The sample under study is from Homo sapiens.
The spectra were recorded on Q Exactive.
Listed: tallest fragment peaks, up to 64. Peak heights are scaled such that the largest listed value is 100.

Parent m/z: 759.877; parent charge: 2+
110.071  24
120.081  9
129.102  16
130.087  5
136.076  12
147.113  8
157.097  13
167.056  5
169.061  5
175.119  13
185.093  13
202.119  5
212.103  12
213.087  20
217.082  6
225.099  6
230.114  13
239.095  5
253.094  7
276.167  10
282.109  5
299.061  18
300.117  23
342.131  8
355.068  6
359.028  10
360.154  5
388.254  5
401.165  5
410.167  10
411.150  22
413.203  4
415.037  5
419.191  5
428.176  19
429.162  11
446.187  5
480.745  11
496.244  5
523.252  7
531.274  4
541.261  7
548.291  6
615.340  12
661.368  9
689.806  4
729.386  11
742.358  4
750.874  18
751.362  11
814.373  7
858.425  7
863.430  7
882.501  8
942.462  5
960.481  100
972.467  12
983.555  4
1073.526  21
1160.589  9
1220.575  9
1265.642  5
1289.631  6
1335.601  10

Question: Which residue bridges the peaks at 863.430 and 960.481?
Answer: Observed 97.051, residue mass 97.053, matched to proline (P).

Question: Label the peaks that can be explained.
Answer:
147.113 y1 +K
388.254 y3 +QL
548.291 y4 +C(cam)
661.368 y5 +L
863.430 y7 +SD
960.481 y8 +P
480.745 y8^2+
1160.589 y10 +SI
1289.631 y11 +E
230.114 b2 +QT
446.187 b4 +ES
129.102 y1-H2O
130.087 y1-NH3
942.462 y8-H2O
212.103 b2-H2O
213.087 b2-NH3
342.131 b3-NH3
428.176 b4-H2O
429.162 b4-NH3
541.261 b5-H2O
202.119 a2
750.874 prec-H2O^2+
751.362 prec-NH3^2+
157.097 PS-CO internal
185.093 PS internal
217.082 ES internal
282.109 PSD-H2O internal
300.117 PSD internal
413.203 IPSD internal

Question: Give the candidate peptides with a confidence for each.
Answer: QTESIPSDLC(cam)QLK (confident, 99%)

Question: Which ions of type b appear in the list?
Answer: b2 and b4.